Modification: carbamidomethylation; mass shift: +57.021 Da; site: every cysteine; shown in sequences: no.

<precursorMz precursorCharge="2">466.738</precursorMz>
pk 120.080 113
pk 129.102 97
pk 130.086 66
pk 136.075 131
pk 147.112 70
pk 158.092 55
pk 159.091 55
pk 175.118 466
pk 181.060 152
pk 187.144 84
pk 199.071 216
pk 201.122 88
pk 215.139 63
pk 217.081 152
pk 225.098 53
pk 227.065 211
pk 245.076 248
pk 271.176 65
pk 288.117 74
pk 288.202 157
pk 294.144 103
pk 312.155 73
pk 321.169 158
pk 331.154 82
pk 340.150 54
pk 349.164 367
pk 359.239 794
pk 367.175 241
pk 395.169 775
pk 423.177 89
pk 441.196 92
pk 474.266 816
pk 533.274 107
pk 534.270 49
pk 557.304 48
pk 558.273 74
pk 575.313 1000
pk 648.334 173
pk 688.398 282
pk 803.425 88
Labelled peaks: 175.118 (y1 +R), 288.202 (y2 +I), 359.239 (y3 +A), 474.266 (y4 +D), 575.313 (y5 +T), 688.398 (y6 +L), 803.425 (y7 +D), 245.076 (b2 +ED), 158.092 (y1-NH3), 271.176 (y2-NH3), 557.304 (y5-H2O), 227.065 (b2-H2O), 340.150 (b3-H2O), 441.196 (b4-H2O), 217.081 (a2), 187.144 (internal LT-CO), 215.139 (internal LT), 288.117 (internal TDA)
Candidate peptides:
1. EDLTDAIR - 0.99
Modifications: none | Molecular formula: C38H65N11O16 | Intensity explained: 59% | Bond coverage: 7 of 7 | Organism: Homo sapiens | Precursor neutral mass: 931.461 Da | Residues the ladder does not order: none

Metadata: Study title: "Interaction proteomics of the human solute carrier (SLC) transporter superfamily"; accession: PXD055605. The specimen is from Homo sapiens. Conditions of this sample: strain: HEK 293 Jump In T-REx; material: cells; genotype: overexpression of strep-HA-tagged SLC15A3; treatment: doxycycline induction; dose: 1 µg/mL doxycycline; time: 24 h induction; medium: high-glucose DMEM with 10% FBS; extract: StrepTactin affinity purification. Proteolysis was carried out with trypsin. Spectra were acquired by HCD fragmentation; the instrument was Q Exactive.